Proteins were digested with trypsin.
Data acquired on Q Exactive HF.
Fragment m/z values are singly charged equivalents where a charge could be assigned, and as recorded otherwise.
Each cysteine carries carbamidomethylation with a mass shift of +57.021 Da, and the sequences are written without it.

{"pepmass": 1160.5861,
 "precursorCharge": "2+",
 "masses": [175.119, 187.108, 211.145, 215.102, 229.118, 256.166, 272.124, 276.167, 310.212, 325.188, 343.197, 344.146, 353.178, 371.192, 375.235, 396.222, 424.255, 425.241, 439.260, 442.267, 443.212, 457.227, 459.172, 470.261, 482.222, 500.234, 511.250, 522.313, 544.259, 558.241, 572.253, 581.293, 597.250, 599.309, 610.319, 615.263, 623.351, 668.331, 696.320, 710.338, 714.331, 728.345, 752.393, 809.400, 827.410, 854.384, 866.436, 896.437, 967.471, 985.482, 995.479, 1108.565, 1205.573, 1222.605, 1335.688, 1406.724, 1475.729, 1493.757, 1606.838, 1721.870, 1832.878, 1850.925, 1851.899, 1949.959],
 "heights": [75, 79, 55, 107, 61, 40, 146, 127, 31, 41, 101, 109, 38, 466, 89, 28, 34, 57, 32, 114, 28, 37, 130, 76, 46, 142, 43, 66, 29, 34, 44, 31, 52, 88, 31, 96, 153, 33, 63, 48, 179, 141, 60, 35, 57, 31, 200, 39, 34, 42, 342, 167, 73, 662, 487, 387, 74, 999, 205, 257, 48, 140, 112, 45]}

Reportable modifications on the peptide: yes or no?
No, none.

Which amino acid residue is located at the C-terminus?
Arginine, symbol R.

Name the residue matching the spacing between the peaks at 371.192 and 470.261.
The gap comes to 99.069. The residue that fits is valine (V), residue mass 99.068.

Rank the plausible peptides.
VGVDVEDISAINIENETFVTR
Conf.: 99%

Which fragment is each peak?
ion	m/z
y1	175.119
VD-CO internal	187.108
VD internal	215.102
VE internal	229.118
b3	256.166
GVD internal	272.124
y2	276.167
a4	343.197
DVE internal	344.146
b4-H2O	353.178
b4	371.192
y3	375.235
a5	442.267
VDVE internal	443.212
VEDI internal	457.227
DVED internal	459.172
b5	470.261
b6-H2O	581.293
b6	599.309
y5	623.351
b7-H2O	696.320
b7	714.331
y6	752.393
b8-H2O	809.400
b8	827.410
y7	866.436
b9-H2O	896.437
b10-H2O	967.471
b10	985.482
y8	995.479
y9	1108.565
y10-NH3	1205.573
y10	1222.605
y11	1335.688
y12	1406.724
y13	1493.757
y14	1606.838
y15	1721.870
y16	1850.925

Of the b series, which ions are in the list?
b3, b4, b5, b6, b7, b8 and b10.

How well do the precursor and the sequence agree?
Calculated m/z 1160.5870 implies an error of -0.8 ppm.

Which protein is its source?
Fatty acid synthase subunit alpha (BJF96_g3445, A0AA45ANV7), residues 1744 to 1764; the same sequence is also encoded elsewhere (other genes: 1).

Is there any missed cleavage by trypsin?
Missed cleavages: none.